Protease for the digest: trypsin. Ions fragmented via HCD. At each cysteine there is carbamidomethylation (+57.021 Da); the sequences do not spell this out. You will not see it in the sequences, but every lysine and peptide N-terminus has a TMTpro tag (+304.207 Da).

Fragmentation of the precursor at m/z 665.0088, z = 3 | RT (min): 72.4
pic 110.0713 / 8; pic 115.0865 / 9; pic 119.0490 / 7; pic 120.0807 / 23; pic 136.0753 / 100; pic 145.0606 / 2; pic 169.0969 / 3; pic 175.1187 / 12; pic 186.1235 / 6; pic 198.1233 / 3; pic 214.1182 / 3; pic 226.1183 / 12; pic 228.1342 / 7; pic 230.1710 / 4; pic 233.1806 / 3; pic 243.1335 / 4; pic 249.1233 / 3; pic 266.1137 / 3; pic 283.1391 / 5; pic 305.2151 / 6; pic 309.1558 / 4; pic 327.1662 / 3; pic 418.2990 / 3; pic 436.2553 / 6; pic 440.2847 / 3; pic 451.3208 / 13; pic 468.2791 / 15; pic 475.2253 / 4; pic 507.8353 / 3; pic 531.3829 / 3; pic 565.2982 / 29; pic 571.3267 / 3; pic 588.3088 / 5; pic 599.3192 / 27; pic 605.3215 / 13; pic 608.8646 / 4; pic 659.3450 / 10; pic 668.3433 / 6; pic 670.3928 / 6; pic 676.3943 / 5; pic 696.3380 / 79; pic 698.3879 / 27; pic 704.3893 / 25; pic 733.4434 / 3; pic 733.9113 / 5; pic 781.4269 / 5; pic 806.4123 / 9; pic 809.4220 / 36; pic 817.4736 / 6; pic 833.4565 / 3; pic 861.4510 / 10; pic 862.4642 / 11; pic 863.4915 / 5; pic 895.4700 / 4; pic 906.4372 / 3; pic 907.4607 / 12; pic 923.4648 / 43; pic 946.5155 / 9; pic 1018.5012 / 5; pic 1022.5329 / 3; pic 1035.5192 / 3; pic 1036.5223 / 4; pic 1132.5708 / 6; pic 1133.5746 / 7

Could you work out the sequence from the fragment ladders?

Precursor: m/z 665.0088; charge: 3+; neutral mass: 1992.005 Da.

Start at 19.018 (water plus a proton) and follow the y series from the C-terminus:
y1 175.1187: +156.1009 = R
y(n) 475.2253: +300.1066 = possibly H + Y, or N + W
y(n) 588.3088: +113.0835 = L/I
y(n) 659.3450: +71.0362 = A
y(n) 806.4123: +147.0673 = F
y(n) 907.4607: +101.0484 = T
y(n) 1035.5192: +128.0585 = Q
y(n) 1132.5708: +97.0516 = P
Going from the last y ion to the whole peptide (MH+): 860.44 = unidentified residues

b ladder, starting at 1.007 for a proton, read from the N-terminus:
b1 468.2791: +467.2718 = Y with the terminal +304.21
b2 599.3192: +131.0401 = M
b3 698.3879: +99.0687 = V
b4 861.4510: +163.0631 = Y

That gives YMVYPQTFAL<gap 300.1066>R; these steps do not settle the rest. I and L are not distinguished.

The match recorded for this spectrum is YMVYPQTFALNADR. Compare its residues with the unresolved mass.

NAD weighs 300.107, for the gap of 300.1066.
Its calculated mass is 1992.010 Da, and the precursor gives 1992.005.

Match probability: 0.99
Fragment ions: 175.1187 y1 | 475.2253 y4 | 588.3088 y5 | 659.3450 y6 | 806.4123 y7 | 907.4607 y8 | 1035.5192 y9 | 1132.5708 y10 | 468.2791 b1 | 599.3192 b2 | 698.3879 b3 | 861.4510 b4 | 1018.5012 y9-NH3 | 440.2847 a1 | 571.3267 a2 | 670.3928 a3 | 833.4565 a4 | 309.1558 internal PQT-H2O | 327.1662 internal PQT | 120.0807 imm(F) | 136.0753 imm(Y) | 305.2151 whole tag | 1036.5223 y9 isotope | 1133.5746 y10 isotope